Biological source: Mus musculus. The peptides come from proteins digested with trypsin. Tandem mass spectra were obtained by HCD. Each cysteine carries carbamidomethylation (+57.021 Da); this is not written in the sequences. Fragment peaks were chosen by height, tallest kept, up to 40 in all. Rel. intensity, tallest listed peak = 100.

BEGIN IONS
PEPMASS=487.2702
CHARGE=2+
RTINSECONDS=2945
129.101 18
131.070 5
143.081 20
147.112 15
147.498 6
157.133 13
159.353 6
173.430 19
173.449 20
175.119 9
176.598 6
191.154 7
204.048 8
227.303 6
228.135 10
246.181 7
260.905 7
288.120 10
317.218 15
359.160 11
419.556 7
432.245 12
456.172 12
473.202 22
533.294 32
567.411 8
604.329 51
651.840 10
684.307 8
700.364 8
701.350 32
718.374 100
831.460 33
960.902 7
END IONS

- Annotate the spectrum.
  y(1) +K = 147.112, y(2) +V = 246.181, y(3) +A = 317.218, y(4) +D = 432.245, y(5) +T = 533.294, y(6) +A = 604.329, y(7) +N = 718.374, y(8) +L = 831.460, b(2) +AA = 143.081, y(1)-H2O = 129.101, y(7)-H2O = 700.364, y(7)-NH3 = 701.350, int LN = 228.135, int ATD = 288.120

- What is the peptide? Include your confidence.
  AALNATDAVK, 0.99

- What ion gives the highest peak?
  The ion y(7) gives the peak at m/z 718.374; it corresponds to the last 7 residues (NATDAVK), charge 1+.

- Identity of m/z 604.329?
  The ion y(6) accounts for m/z 604.329: the last 6 residues (ATDAVK), charge 1+.

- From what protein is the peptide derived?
  Spindle and centriole-associated protein 1 (Spice1, Q8C804), residues 252 to 261.

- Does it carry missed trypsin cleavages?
  Zero missed sites.